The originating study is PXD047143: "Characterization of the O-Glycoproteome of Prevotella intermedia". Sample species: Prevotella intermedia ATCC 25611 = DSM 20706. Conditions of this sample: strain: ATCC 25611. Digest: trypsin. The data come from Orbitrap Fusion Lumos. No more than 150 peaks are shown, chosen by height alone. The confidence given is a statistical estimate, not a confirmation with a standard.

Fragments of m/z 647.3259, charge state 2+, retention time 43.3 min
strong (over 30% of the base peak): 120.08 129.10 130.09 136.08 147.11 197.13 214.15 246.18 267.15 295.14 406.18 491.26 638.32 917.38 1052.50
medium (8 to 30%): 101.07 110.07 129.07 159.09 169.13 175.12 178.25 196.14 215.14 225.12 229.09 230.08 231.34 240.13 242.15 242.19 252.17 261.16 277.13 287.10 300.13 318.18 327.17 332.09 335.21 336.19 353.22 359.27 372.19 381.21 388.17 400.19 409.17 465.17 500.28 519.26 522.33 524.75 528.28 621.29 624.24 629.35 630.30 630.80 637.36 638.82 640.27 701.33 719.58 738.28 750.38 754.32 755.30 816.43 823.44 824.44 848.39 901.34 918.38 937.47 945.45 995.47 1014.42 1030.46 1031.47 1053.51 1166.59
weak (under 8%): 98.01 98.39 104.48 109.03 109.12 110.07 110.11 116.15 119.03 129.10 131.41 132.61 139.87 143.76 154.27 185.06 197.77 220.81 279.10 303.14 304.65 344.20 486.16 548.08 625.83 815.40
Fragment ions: y1 +K (147.11), y2 +V (246.18), y3 +L (359.27), y4 +Y (522.33), y5 +D (637.36), y6 +W (823.44), y7 +N (937.47), y8 +D (1052.50), b2 +QI (242.15), y1-H2O (129.10), y1-NH3 (130.09), b2-NH3 (225.12), b5-NH3 (640.27), b6-H2O (754.32), b6-NH3 (755.30), b7-H2O (917.38), b8-H2O (1030.46), a1 (101.07), a2 (214.15), parent-H2O++ (638.32), int(WDY) (465.17), imm. Y (136.08), imm. W (159.09), parent-H2O++ iso1 (638.82), y6 iso1 (824.44), b7-H2O iso1 (918.38), b8-H2O iso1 (1031.47), y8 iso1 (1053.51)
Proposed sequence: QIDNWDYLVK
Probability correct: 99%
PTMs: none | Formula: C60H88N14O18 | Monoisotopic mass: 1292.6401 Da | Precursor mass error: -2.2 ppm | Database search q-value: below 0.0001
Likely interfering peptide: NNAFFFEYSR (2+, m/z 647.80): y1 (175.12), b2 (229.09), b3 (300.13), y5 (701.33), y6 (848.39), y7 (995.47)